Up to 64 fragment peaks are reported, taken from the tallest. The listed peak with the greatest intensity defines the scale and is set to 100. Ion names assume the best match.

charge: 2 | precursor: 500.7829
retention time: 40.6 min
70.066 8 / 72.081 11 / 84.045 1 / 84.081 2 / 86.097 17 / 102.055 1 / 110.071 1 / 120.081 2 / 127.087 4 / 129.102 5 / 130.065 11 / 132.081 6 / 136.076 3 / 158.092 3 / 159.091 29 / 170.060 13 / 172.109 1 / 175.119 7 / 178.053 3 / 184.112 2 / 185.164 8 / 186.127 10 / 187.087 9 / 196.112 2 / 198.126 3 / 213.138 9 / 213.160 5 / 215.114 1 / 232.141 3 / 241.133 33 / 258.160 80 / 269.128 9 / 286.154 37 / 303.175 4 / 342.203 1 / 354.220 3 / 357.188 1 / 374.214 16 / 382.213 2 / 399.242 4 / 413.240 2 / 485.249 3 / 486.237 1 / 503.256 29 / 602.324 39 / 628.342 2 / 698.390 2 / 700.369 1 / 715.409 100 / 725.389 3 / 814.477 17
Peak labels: 715.41 y7, 258.16 a2, 602.32 y6, 286.15 b2, 503.26 y5, 159.09 immonium W, 814.48 y8, 86.10 immonium L/I, 374.21 y4, 72.08 immonium V, 185.16 int VL-CO, 175.12 y1, 213.16 int VL, 399.24 b3, 303.18 y3, 232.14 y2, 485.25 y5-H2O, 158.09 y1-NH3, 413.24 int LVEA, 698.39 b6, 215.11 y2-NH3, 84.05 immonium E-H2O, 357.19 y4-NH3, 342.20 int LVE, 102.06 immonium E
First choice: WVLVEAAGR
How sure: confident, 99%
Not ruled out: n/a
Mods: none; Calculated mass: 999.5502 Da; Mass error: +1.1 ppm; Intensity explained: 74%; Cleavages seen: 8 of 8; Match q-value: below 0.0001; From protein: NADH dehydrogenase (RAM_42040, A0A9R0UDH5); Location: 209-217; Organism: Amycolatopsis mediterranei; Observed mass: 999.551 Da; Stretches of unproven order: none

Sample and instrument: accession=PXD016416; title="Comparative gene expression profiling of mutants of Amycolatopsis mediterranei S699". The sample was obtained from Amycolatopsis mediterranei S699. Sample conditions: material: cells. The protein sample was treated with trypsin for digestion. The experiment used Q Exactive as its mass spectrometer.